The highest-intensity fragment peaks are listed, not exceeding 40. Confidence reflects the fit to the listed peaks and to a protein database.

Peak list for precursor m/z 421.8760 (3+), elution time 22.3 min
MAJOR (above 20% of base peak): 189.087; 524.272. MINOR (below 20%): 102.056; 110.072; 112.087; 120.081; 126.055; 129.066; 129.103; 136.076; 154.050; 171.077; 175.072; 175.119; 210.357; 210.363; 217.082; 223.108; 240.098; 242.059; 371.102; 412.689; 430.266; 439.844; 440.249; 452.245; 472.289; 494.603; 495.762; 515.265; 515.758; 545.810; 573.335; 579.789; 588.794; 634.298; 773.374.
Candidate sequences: {"SEGSLREC[+57.0215]LGR": "high"}
Chemical formula: C49H86N18O19S; Calculated monoisotopic mass: 1262.6037 Da; Precursor error: +1.9 ppm; Neutral mass: 1262.606 Da; Residues whose order the peaks leave open: L5-R6, E7-G10
Peaks accounted for:
175.119  y1 +R
634.298  y5
452.245  y7^2 +LR
495.762  y8^2 +S
524.272  y9^2 +G
588.794  y10^2 +E
217.082  b2 +SE
773.374  y6-NH3
515.265  y9-H2O^2
515.758  y9-NH3^2
579.789  y10-H2O^2
189.087  a2
102.056  Imm-E
112.087  Imm-R-NH3

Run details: The sample is from Homo sapiens. Sample details: strain: U2OS; material: cells; method: Q Exactive HF; fraction: F3. The digesting enzyme was trypsin. Which fragmentation method? HCD.